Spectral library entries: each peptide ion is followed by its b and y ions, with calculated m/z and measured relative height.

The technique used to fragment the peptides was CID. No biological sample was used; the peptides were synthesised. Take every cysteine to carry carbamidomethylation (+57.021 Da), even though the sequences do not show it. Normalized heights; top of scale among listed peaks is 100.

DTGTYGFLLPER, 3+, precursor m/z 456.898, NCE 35
152.584 1 y2^2+
175.119 7 y1
201.111 19 y3^2+
217.082 2 b2
257.653 11 y4^2+
274.103 1 b3
304.162 2 y2
314.195 7 y5^2+
375.151 2 b4
387.729 1 y6^2+
401.214 100 y3
416.240 1 y7^2+
497.771 1 y8^2+
514.298 15 y4
538.214 1 b5
548.295 1 y9^2+
576.806 3 y10^2+
595.236 2 b6
627.330 3 y11^2+
627.382 3 y5
742.304 3 b7
774.451 1 y6
831.472 1 y7
855.388 11 b8
968.472 3 b9

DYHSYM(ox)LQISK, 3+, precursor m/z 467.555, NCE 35
147.113 4 y1
174.118 1 y3^2+
234.145 19 y2
238.147 4 y4^2+
252.098 1 b4^2+
279.098 3 b2
294.689 9 y5^2+
333.630 3 b5^2+
347.229 60 y3
368.207 30 y6^2+
407.147 59 b6^2+
416.156 3 b3
449.739 46 y7^2+
463.689 1 b7^2+
475.287 32 y4
493.255 2 y8^2+
503.188 2 b4
527.719 56 b8^2+
561.784 26 y9^2+
584.261 25 b9^2+
588.372 100 y5
627.777 17 b10^2+
643.316 5 y10^2+
666.252 16 b5
735.407 13 y6
813.287 41 b6
898.470 1 y7
926.371 6 b7
985.502 1 y8
1054.430 7 b8
1167.514 1 b9

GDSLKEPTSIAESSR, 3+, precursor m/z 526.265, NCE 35
173.056 3 b2
175.095 1 y3^2+
175.119 1 y1
239.616 1 y4^2+
251.137 1 b5^2+
260.088 2 b3
262.151 6 y2
275.135 6 y5^2+
331.677 5 y6^2+
349.183 25 y3
364.185 1 b7^2+
373.172 7 b4
375.193 11 y7^2+
414.709 5 b8^2+
425.717 4 y8^2+
458.225 4 b9^2+
474.243 5 y9^2+
478.226 40 y4
501.267 12 b5
514.767 100 b10^2+
538.765 2 y10^2+
549.263 48 y5
550.285 44 b11^2+
602.812 8 y11^2+
614.806 24 b12^2+
630.309 3 b6
658.322 13 b13^2+
659.354 8 y12^2+
662.347 5 y6
701.838 4 b14^2+
702.870 9 y13^2+
727.362 1 b7
749.379 5 y7
760.384 2 y14^2+
828.410 6 b8
850.427 1 y8
915.442 6 b9
947.479 1 y9
1028.526 3 b10
1099.563 1 b11

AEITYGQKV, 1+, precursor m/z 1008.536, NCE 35
314.171 9 b3
374.240 5 y3
415.219 17 b4
431.261 43 y4
578.282 34 b5
594.325 62 y5
635.304 11 b6
695.372 66 y6
763.362 49 b7
808.456 100 y7
891.457 23 b8
937.499 4 y8